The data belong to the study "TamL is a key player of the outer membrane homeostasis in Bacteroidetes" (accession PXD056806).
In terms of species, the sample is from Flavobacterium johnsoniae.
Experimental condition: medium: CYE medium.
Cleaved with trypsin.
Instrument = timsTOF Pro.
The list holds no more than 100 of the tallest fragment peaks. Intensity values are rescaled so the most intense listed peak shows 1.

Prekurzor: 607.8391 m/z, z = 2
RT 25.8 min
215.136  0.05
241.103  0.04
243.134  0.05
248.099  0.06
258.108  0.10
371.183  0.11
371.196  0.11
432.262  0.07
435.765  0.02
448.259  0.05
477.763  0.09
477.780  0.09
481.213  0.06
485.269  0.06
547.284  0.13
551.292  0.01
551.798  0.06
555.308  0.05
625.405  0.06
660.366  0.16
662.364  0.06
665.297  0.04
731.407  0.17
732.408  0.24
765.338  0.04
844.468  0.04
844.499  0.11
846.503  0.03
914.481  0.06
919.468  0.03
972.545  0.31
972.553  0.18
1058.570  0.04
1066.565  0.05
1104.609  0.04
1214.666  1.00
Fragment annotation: 432.262 is y3 +EKR | 547.284 is y4 +D | 660.366 is y5 +I | 731.407 is y6 +A | 844.499 is y7 +L | 972.545 is y8 +Q | 551.292 is y9(2+) +E | 243.134 is b2 +IE | 371.196 is b3 +Q | 555.308 is b5 +LA | 477.780 is y8-H2O(2+) | 215.136 is a2 | 1214.666 is parent
Match: IEQLAIDEKR, probability 0.99
PTMs: none | Formula: C52H91N15O18 | Share of listed intensity explained: 60% | Bond coverage: 7 of 9 | Protein match: Outer membrane protein (SAMN05444388_101242, A0A1M5G402) | Species: Flavobacterium johnsoniae | Neutral mass: 1213.664 Da | Order not fixed by the main ion series: E8-R10